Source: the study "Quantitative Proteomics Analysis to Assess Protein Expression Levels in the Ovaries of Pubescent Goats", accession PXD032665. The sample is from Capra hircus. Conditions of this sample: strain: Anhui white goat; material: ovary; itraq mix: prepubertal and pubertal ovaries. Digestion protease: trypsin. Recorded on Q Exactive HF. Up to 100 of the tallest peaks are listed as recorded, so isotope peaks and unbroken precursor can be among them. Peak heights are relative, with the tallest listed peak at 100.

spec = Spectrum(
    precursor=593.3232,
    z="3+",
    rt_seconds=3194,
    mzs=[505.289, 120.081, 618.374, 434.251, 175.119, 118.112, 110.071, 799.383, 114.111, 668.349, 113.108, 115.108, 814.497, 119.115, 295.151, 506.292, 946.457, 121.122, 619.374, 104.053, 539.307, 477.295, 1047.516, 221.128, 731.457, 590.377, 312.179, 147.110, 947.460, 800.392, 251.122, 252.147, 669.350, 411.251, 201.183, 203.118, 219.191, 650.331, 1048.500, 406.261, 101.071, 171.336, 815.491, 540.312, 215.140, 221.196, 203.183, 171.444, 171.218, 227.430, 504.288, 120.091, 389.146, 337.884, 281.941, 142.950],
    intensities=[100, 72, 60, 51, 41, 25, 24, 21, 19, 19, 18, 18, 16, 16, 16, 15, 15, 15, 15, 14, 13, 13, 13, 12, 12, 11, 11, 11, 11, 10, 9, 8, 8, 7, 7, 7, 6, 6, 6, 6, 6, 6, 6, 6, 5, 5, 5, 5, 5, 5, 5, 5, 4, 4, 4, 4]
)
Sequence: (+304.21)-EALLTFMEQVHR
Confidence: confident, 99%
Runners-up: none
Molecular formula: C72[13C]7H128N21[15N]O22S
Precursor mass error: -1.2 ppm
Explained intensity: 77%
Bonds covered: 11 of 11
Measured neutral mass: 1776.948 Da
Peak labels: 101.071 [immonium Q], 104.053 [immonium M], 110.071 [immonium H], 113.108 [reporter], 114.111 [reporter], 115.108 [reporter], 118.112 [reporter], 119.115 [reporter], 121.122 [reporter], 175.119 [y1], 215.140 [LT internal], 295.151 [y2-NH3], 312.179 [y2], 389.146 [MEQ internal], 406.261 [a1], 411.251 [y3], 434.251 [b1], 477.295 [a2], 505.289 [b2], 506.292 [b2 M+1], 539.307 [y4], 540.312 [y4 M+1], 590.377 [a3], 618.374 [b3], 619.374 [b3 M+1], 650.331 [y5-H2O], 668.349 [y5], 669.350 [y5 M+1], 731.457 [b4], 799.383 [y6], 800.392 [y6 M+1], 814.497 [b5-H2O], 946.457 [y7], 947.460 [y7 M+1], 1047.516 [y8]